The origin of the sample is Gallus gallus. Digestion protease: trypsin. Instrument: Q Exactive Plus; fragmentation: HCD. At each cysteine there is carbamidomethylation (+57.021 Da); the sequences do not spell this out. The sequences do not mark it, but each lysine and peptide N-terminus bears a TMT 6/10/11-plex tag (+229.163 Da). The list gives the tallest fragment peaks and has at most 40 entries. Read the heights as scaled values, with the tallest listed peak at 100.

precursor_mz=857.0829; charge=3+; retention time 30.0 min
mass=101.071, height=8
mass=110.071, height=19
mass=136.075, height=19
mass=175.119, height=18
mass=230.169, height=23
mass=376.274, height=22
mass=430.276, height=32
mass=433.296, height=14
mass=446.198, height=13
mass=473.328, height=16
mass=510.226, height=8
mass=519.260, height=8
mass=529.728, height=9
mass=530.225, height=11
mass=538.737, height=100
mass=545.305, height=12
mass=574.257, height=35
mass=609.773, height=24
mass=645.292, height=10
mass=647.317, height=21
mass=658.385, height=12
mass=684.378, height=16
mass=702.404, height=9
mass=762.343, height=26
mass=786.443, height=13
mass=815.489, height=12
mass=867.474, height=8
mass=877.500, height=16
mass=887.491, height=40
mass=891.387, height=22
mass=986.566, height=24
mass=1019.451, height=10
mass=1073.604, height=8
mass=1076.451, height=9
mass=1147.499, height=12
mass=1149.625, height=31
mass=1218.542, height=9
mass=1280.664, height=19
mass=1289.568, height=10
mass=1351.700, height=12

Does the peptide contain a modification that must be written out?
Modifications to report: none.

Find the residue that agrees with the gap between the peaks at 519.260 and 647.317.
The gap comes to 128.057. The residue that fits is glutamine (Q), residue mass 128.059.

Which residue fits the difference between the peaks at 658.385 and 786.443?
The difference is 128.058, which corresponds to glutamine (Q), residue mass 128.059.

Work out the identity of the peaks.
887.491 (y8), 430.276 (y4), 1149.625 (y10), 762.343 (b5), 986.566 (y9), 230.169 (whole tag), 891.387 (b6), 647.317 (b4), 1280.664 (y11), 136.075 (Y immonium), 175.119 (y1), 786.443 (y7), 1351.700 (y12), 658.385 (y6), 545.305 (y5), 1147.499 (b9), 1289.568 (b11), 1019.451 (b7), 1218.542 (b10), 101.071 (Q immonium), 519.260 (b3)

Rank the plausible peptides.
DSSQDEQGAAAMYVTQLDAALR, probability 99%

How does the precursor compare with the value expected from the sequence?
m/z (calc) = 857.0849; error = -2.3 ppm.